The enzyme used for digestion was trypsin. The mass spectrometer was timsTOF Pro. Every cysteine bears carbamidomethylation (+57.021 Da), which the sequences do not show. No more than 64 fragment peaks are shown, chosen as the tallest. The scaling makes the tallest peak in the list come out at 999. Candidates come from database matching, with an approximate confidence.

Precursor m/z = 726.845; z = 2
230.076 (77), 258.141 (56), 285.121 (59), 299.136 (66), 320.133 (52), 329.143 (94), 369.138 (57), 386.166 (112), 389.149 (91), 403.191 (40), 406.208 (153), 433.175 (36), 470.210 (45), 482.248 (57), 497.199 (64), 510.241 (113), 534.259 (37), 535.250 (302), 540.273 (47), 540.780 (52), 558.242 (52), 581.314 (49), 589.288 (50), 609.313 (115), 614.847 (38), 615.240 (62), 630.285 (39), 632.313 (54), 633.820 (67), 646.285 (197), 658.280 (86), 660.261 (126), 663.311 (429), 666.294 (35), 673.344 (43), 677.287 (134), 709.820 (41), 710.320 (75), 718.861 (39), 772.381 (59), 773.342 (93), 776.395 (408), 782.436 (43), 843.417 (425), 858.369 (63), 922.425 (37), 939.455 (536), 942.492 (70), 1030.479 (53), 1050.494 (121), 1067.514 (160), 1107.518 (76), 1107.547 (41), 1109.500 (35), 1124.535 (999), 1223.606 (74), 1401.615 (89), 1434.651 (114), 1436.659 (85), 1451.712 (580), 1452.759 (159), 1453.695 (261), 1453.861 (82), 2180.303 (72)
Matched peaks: 406.208 (y_3 +MQK), 535.250 (y_4 +E), 663.311 (y_5 +Q), 776.395 (y_6 +L), 939.455 (y_7 +Y), 1067.514 (y_8 +Q), 534.259 (y_8^2), 1124.535 (y_9 +G), 1223.606 (y_10 +V), 230.076 (b_2 +DN), 329.143 (b_3 +V), 386.166 (b_4 +G), 677.287 (b_6 +QY), 258.141 (y_2-17), 646.285 (y_5-17), 922.425 (y_7-17), 1050.494 (y_8-17), 1107.518 (y_9-17), 369.138 (b_4-17), 497.199 (b_5-17), 660.261 (b_6-17), 773.342 (b_7-17), 389.149 (internal QEM)
Putative peptide: DNVGQYLQEMQK [0.99]
Elemental formula: C61H97N17O22S | Monoisotopic mass: 1451.6715 Da | Stretches of unproven order: D1-N2, M10-K12